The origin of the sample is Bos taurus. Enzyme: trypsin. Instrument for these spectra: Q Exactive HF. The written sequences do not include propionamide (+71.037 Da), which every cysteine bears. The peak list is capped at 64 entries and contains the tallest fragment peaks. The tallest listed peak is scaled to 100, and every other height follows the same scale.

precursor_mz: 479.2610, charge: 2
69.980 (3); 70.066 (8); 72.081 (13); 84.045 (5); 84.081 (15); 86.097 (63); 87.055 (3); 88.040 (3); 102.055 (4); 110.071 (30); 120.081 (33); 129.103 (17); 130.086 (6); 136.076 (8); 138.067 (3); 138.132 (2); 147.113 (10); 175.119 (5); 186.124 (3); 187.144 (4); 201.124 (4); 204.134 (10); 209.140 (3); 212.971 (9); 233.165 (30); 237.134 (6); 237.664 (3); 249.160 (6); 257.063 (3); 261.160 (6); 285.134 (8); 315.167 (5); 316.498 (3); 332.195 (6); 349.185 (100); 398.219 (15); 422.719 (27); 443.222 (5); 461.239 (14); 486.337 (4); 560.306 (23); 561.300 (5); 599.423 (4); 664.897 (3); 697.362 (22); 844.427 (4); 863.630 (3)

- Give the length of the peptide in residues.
  Its length is 8 residues.

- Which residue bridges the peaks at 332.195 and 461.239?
  Between the peaks lies a gap of 129.044, matching glutamate (E), for which the residue mass is 129.043.

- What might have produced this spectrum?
  LFHVEQGK, 0.99

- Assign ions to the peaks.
  349.19 → y6++
86.10 → imm(L/I)
120.08 → imm(F)
233.17 → a2+
110.07 → imm(H)
422.72 → y7++
560.31 → y5+
697.36 → y6+
129.10 → y1-H2O+
398.22 → b3+
84.08 → imm(K-NH3)
461.24 → y4+
72.08 → imm(V)
147.11 → y1+
204.13 → y2+
285.13 → int(FH)
332.20 → y3+
261.16 → b2+
237.13 → int(HV)
130.09 → y1-NH3+
315.17 → y3-NH3+
443.22 → y4-H2O+
84.05 → imm(E-H2O)
844.43 → y7+
102.06 → imm(E)
186.12 → y2-H2O+
209.14 → int(HV-CO)